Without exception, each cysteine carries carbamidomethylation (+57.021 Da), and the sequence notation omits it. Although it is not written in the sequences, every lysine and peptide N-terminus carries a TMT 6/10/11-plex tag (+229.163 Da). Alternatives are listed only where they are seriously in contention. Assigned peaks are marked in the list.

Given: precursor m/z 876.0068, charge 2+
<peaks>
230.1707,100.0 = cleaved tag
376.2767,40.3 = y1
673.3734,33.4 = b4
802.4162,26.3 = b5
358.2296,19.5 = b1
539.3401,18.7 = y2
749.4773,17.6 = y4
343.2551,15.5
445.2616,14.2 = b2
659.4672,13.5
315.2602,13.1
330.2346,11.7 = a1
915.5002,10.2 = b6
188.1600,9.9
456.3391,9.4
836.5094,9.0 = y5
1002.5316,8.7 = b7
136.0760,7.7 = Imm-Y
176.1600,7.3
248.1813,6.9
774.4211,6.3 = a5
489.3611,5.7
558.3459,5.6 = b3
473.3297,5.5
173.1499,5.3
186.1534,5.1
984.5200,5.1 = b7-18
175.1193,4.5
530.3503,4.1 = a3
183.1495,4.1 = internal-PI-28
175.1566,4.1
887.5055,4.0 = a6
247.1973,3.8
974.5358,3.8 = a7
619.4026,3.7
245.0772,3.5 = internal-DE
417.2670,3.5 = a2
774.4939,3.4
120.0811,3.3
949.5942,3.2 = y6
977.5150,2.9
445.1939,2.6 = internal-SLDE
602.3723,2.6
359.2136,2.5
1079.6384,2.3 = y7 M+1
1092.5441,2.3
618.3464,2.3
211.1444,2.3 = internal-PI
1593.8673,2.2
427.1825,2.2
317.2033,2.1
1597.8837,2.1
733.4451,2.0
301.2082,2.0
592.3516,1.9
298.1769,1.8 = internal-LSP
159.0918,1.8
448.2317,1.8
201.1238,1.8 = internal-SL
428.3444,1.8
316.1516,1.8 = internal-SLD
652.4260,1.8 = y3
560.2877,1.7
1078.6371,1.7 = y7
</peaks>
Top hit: QSLDELSPIYK, confident
Modifications: only the fixed ones
Molecular formula: C74[13C]8H133N15[15N]2O24
Calculated mass: 1749.9918 Da
Cleavages seen: 10 of 10
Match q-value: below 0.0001
Protein: GTP-binding protein Di-Ras1 (Diras1, Q91Z61)
Location: 92-102
Protein's organism: Mus musculus
Neutral mass: 1749.999 Da
Order not shown by the fragments: none

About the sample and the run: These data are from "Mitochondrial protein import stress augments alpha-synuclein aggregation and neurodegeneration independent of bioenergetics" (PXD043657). This sample is of Mus musculus origin. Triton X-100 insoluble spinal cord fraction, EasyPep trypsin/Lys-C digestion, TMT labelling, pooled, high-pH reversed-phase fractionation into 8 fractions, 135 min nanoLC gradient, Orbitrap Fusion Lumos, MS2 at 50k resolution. Sample conditions: material: spinal cord, Triton X-100 insoluble fraction; extract: 0.5% Triton X-100 insoluble fraction. Digestion: trypsin. MS used: Orbitrap Fusion Lumos.